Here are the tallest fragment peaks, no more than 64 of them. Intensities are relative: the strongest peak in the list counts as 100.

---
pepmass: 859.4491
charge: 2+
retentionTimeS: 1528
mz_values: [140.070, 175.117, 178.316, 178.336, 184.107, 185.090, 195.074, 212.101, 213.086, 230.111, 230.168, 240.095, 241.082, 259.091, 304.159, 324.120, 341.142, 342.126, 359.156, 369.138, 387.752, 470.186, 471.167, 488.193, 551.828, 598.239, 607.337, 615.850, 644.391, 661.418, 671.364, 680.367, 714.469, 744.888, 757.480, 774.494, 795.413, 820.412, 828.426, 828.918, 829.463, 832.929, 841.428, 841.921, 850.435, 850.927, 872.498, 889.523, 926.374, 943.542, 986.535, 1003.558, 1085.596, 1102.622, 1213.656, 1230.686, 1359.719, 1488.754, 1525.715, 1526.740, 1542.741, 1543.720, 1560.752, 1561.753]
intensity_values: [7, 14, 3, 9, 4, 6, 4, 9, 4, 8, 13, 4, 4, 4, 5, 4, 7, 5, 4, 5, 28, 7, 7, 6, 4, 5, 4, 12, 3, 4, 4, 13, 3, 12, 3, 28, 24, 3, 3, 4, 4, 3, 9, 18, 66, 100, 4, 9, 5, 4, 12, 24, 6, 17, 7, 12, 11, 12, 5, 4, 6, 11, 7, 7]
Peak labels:
y1 175.117
y2 304.159
y3 661.418
y4 774.494
y5 889.523
y6 1003.558
y7 1102.622
y7++ 551.828
y8 1230.686
y8++ 615.850
y9 1359.719
y9++ 680.367
y10 1488.754
y10++ 744.888
y11++ 795.413
b2 230.111
b3 359.156
b4 488.193
y3-NH3 644.391
y4-NH3 757.480
y5-NH3 872.498
y6-NH3 986.535
y7-NH3 1085.596
y8-NH3 1213.656
y8-NH3++ 607.337
y9-H2O++ 671.364
b2-H2O 212.101
b2-NH3 213.086
b3-H2O 341.142
b3-NH3 342.126
b4-H2O 470.186
b4-NH3 471.167
b5-H2O 598.239
b8-H2O 926.374
b11-NH3 1526.740
precursor-H2O++ 850.435
precursor-NH3++ 850.927
EE-H2O internal 241.082
EE internal 259.091
whole tag 230.168
Proposed peptide: QTEEQVNDLK(tmt)ER (almost certain, 99%)
Modifications: a TMT 6/10/11-plex tag on K10
Molecular formula: C68[13C]4H121N20[15N]O27
Calculated mass: 1716.8845 Da
Share of listed intensity explained: 76%
Bond coverage: 11 of 11
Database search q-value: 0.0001
From protein: Nucleoprotein TPR (TPR, P12270)
Residues: 943-954
Species: Homo sapiens

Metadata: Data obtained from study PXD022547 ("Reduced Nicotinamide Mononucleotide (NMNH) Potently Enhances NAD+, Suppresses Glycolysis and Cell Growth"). The sample analysed here came from Homo sapiens. Sample details: material: cultured cells. Protease: trypsin. Peptides were fragmented with HCD and the spectra were recorded on Orbitrap Fusion Lumos.